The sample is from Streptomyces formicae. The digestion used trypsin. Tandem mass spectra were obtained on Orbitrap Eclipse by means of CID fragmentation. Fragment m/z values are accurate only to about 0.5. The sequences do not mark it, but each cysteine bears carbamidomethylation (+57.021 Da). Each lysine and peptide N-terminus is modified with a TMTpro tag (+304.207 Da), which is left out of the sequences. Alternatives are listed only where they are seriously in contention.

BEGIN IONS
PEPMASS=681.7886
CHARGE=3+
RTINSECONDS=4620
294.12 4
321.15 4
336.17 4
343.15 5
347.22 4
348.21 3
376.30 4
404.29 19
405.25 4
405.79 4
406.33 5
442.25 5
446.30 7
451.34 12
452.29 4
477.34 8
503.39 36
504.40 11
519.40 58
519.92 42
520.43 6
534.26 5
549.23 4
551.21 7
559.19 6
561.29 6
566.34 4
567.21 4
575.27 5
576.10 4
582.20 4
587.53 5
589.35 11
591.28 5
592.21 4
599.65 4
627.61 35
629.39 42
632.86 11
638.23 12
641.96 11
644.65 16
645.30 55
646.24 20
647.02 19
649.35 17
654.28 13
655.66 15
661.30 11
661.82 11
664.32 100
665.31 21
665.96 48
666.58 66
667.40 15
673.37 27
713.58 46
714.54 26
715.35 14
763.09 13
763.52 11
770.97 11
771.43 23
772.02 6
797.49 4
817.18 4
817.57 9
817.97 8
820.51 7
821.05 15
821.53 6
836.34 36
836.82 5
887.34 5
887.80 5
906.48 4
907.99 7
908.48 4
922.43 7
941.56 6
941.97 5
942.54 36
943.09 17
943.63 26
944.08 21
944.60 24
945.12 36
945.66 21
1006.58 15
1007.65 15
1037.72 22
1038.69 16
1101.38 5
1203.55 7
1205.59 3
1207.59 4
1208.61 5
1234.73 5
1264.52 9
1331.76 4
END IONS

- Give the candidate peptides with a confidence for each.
  1. VVPLPPVPGKK [0.99]

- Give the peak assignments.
  a1 376.30; b1 404.29; b1 M+1 405.25; b5^2 405.79; y1 451.34; y1 M+1 452.29; b2 503.39; b2 M+1 504.40; y4^2 519.40; y7^2 665.96; b4 713.58; b4 M+1 714.54; y9^2 771.43; y10^2 820.51; b7 1006.58; y4 1037.72; y4 M+1 1038.69

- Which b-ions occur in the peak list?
  b1, b2, b4, b5 and b7.